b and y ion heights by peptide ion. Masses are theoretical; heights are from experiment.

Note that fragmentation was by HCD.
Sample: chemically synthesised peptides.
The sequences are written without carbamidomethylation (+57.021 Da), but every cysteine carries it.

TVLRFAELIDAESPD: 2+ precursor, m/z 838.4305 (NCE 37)
201.123=50 b2, 231.098=1000 y2, 318.130=170 y3, 409.232=20 b7^2, 465.774=20 b8^2, 470.309=40 b4
688.414=30 b6, 817.457=210 b7, 930.541=170 b8, 1043.625=60 b9, 1158.652=290 b10, 1229.689=40 b11
1358.731=90 b12, 1445.763=50 b13

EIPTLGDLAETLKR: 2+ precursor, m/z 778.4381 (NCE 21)
175.119=20 y1, 243.134=40 b2, 441.234=10 b4, 554.318=20 b5, 558.325=10 y10^2, 657.375=1000 y12^2
713.917=20 y13^2, 717.425=10 y6, 726.367=10 b7, 830.509=20 y7, 945.536=10 y8, 1002.558=70 y9
1115.642=10 y10, 1313.742=50 y12

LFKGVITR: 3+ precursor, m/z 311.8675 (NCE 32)
175.119=310 y1, 276.167=410 y2, 337.221=60 y6^2, 389.255=250 b3, 446.276=50 b4, 488.319=70 y4
545.345=1000 b5, 673.436=90 y6

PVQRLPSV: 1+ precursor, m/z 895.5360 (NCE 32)
197.128=80 b2, 302.171=130 y3, 325.187=230 b3, 415.255=70 y4, 481.288=1000 b4, 571.356=100 y5
594.372=570 b5, 699.415=90 y6, 778.457=70 b7, 798.483=30 y7